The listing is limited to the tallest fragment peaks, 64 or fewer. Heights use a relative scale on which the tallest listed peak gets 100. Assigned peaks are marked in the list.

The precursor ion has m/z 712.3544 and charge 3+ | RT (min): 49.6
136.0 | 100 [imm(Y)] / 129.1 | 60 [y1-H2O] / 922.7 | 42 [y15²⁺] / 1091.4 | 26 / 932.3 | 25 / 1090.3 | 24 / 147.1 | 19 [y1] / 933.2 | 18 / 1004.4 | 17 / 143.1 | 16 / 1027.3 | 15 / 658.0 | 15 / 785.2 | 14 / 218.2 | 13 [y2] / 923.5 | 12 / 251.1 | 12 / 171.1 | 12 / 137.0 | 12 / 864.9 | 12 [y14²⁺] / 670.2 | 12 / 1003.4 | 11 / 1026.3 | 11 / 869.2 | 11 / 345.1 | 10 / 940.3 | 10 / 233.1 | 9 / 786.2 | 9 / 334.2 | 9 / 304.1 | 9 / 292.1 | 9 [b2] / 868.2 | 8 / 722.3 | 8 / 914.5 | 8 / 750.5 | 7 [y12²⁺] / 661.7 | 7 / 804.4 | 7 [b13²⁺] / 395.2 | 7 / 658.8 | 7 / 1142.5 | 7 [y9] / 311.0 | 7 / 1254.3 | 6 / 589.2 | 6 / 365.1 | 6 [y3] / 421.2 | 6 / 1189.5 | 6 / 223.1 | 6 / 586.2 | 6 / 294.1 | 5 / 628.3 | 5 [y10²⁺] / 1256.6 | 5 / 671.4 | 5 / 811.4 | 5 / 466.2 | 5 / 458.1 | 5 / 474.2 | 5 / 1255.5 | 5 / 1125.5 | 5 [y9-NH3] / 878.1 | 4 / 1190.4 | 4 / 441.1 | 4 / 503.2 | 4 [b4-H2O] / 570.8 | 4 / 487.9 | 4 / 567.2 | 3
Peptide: YKDNDMIILSREEYFAK - confident
Precursor mass error: +0.4 ppm; Share of listed intensity explained: 39%; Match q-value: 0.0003; Neutral mass: 2134.041 Da; Order not fixed by the main ion series: Y1-K2, N4-D5, M6-I7, L9-E13

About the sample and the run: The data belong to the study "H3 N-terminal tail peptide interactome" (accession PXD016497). Species: Xenopus laevis. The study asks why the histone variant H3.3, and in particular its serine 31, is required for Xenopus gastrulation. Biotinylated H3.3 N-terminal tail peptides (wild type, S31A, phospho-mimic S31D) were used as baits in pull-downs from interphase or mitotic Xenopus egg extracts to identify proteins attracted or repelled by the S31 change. Protease: trypsin. Note that the data were acquired on Orbitrap Fusion with HCD fragmentation. The fragment scans are low resolution (about ±0.5 m/z).